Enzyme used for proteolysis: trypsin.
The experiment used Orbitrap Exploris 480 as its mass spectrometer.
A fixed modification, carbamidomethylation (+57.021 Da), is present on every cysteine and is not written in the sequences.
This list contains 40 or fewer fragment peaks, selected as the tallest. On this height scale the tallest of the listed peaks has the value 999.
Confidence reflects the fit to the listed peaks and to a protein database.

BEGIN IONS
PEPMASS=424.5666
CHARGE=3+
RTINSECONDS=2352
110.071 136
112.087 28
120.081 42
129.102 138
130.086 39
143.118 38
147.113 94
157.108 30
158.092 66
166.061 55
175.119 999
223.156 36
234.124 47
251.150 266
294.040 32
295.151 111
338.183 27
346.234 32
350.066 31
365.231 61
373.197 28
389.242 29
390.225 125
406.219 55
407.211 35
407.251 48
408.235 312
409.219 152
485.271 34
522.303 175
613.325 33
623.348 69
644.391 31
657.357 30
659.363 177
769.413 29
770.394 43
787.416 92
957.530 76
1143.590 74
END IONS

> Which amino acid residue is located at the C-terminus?
That is arginine (R).

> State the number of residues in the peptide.
11 residues in total.

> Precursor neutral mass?
Subtract 1.00728 from the m/z and multiply the result by 3: 1270.678 Da.

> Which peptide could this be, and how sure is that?
KGEGIQHIAYR (99%)

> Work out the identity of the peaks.
m/z 110.071: H immonium
m/z 112.087: R-NH3 immonium
m/z 157.108: y1-H2O
m/z 158.092: y1-NH3
m/z 175.119: y1
m/z 223.156: internal HI-CO
m/z 251.150: internal HI
m/z 338.183: y2
m/z 409.219: y3
m/z 485.271: b5
m/z 522.303: y4
m/z 613.325: b6
m/z 659.363: y5
m/z 770.394: y6-NH3
m/z 787.416: y6
m/z 957.530: y8
m/z 1143.590: y10